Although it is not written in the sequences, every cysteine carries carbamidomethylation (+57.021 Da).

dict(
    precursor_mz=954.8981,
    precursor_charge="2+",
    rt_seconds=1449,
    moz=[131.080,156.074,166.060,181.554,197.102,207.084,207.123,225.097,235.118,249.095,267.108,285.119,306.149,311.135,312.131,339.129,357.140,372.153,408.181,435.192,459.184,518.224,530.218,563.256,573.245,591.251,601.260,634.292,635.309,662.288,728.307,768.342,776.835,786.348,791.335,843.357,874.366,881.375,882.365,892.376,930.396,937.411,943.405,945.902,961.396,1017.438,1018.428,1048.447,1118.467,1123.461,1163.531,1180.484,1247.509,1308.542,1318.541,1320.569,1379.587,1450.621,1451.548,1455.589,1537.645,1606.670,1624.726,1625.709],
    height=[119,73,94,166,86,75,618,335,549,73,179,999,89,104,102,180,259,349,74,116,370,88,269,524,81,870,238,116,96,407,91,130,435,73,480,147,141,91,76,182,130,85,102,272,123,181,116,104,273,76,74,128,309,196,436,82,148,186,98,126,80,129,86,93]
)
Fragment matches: 285.119 (y2); 591.251 (b6); 207.123 (internal PH-CO); 235.118 (internal PH); 563.256 (a6); 791.335 (b8); 1318.541 (y14); 776.835 (y16^2+); 662.288 (b7); 459.184 (y4); 372.153 (y3); 225.097 (internal SH); 1247.509 (y13); 1118.467 (y12); 945.902 (parent-H2O^2+); 530.218 (y5); 357.140 (b4); 601.260 (y6); 1308.542 (b14); 1450.621 (b16); 892.376 (b9); 339.129 (b4-H2O); 267.108 (y2-H2O); 1379.587 (b15); 843.357 (y9); 874.366 (b9-H2O); 930.396 (y10); 1606.670 (b18-H2O); 1180.484 (b13); 1455.589 (y15); 961.396 (b10-H2O); 634.292 (a7); 1048.447 (b11-H2O); 312.131 (internal SSH); 728.307 (y15^2+); 881.375 (b19^2+); 197.102 (internal SH-CO); 573.245 (b6-H2O); 1537.645 (b17); 1123.461 (b12); 786.348 (y8)
Suggested sequence: (pyro)-QSGTPHAETSSGGQAASSHE [99%]
Modifications: cyclisation to pyroglutamate on the N-terminus; Molecular formula: C75H113N25O34; Calculated monoisotopic mass: 1907.7882 Da; Precursor error: -3.4 ppm; Share of listed intensity explained: 83%; Protein match: Filaggrin (FLG, P20930); Species: Homo sapiens; Order not fixed by the main ion series: Q1-T4

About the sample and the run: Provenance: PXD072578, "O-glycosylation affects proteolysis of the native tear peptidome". This sample is of Homo sapiens origin. No protease was used to prepare these peptides. Instrument: Orbitrap Eclipse; fragmentation: HCD.